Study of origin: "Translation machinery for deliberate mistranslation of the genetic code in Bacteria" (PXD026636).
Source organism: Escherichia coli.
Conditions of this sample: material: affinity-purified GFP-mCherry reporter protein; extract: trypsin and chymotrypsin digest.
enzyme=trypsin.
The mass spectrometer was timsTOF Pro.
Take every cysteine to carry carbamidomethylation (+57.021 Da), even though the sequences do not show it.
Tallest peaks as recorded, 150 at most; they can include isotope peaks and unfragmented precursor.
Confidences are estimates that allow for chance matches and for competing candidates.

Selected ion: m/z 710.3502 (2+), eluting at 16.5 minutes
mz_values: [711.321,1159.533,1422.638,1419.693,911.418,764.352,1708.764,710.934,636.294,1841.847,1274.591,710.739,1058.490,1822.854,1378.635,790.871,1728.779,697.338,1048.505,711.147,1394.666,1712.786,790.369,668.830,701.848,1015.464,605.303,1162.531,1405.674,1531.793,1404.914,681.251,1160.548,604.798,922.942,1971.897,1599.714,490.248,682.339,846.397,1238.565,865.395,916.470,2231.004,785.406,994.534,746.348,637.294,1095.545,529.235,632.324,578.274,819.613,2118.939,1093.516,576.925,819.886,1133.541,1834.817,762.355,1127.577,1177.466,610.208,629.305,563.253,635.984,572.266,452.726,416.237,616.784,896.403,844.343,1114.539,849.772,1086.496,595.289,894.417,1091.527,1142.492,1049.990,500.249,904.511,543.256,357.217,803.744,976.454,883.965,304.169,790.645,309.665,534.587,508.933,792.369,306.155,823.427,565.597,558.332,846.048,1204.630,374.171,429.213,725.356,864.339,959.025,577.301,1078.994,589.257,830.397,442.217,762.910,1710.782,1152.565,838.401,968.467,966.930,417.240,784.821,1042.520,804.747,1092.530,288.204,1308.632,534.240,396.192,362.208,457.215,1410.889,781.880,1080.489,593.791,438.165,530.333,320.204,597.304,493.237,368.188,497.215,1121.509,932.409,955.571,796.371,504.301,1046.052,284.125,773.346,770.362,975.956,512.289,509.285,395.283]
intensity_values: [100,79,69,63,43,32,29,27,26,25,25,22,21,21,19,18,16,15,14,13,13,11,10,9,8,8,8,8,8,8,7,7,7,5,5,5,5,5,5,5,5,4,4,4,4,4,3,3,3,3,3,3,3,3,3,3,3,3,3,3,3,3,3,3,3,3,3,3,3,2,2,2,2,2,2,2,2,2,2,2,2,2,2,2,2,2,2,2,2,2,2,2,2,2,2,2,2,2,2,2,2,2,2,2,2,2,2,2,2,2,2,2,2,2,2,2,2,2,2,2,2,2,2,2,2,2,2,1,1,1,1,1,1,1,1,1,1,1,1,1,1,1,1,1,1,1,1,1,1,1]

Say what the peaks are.
y9 1159.533
p 1419.693
y7 911.418
y6 764.352
y5 636.294
y8 1058.490
y5 13C 637.294
b9 1114.539
y2 306.155
y6-NH3 2+ 374.171
internal-TFF 396.192
b3 362.208

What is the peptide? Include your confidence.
{"FITFFQGCLMR": "almost certain"}